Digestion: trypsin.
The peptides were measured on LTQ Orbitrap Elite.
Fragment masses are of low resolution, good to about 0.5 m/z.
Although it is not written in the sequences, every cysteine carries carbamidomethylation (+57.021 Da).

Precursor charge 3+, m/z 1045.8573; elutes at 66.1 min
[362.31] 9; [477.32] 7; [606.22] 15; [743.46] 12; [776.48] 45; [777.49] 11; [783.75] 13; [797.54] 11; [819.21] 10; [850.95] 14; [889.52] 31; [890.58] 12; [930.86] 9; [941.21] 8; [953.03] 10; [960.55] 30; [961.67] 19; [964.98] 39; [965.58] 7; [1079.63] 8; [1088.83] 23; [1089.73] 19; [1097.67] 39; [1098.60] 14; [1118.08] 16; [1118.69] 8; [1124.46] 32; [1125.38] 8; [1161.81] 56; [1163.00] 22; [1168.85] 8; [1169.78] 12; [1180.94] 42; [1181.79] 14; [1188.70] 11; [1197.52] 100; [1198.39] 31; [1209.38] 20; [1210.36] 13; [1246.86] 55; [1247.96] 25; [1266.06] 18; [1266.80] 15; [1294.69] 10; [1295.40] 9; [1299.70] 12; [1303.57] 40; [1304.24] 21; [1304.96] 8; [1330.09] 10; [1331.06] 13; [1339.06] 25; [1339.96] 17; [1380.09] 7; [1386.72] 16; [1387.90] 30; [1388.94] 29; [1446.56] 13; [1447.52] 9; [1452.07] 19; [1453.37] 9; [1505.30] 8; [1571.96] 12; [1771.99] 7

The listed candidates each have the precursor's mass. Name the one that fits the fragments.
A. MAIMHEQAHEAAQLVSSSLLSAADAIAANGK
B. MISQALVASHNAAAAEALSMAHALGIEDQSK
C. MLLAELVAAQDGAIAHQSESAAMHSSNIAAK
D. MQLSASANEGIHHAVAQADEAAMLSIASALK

The peptide is MISQALVASHNAAAAEALSMAHALGIEDQSK (B).

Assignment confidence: firm, 99%
Marked peaks: 362.31 -> y_3 | 477.32 -> y_4 | 606.22 -> y_5 | 776.48 -> y_7 | 889.52 -> y_8 | 960.55 -> y_9 | 1097.67 -> y_10 | 1168.85 -> y_11 | 1299.70 -> y_12 | 1386.72 -> y_13 | 1118.08 -> y_22++ | 1161.81 -> y_23++ | 1197.52 -> y_24++ | 1246.86 -> y_25++ | 1303.57 -> y_26++ | 1339.06 -> y_27++ | 1446.56 -> y_29++ | 964.98 -> y_29+++ | 743.46 -> b_7 | 1294.69 -> b_13 | 783.75 -> b_16++ | 819.21 -> b_17++ | 1088.83 -> b_22++ | 1124.46 -> b_23++ | 1180.94 -> b_24++ | 1209.38 -> b_25++ | 1266.06 -> b_26++ | 1387.90 -> b_28++ | 1452.07 -> b_29++ | 797.54 -> b_8-NH3 | 1266.80 -> a_13 | 777.49 -> y_7 iso1 | 890.58 -> y_8 iso1 | 961.67 -> y_9 iso1 | 1098.60 -> y_10 iso1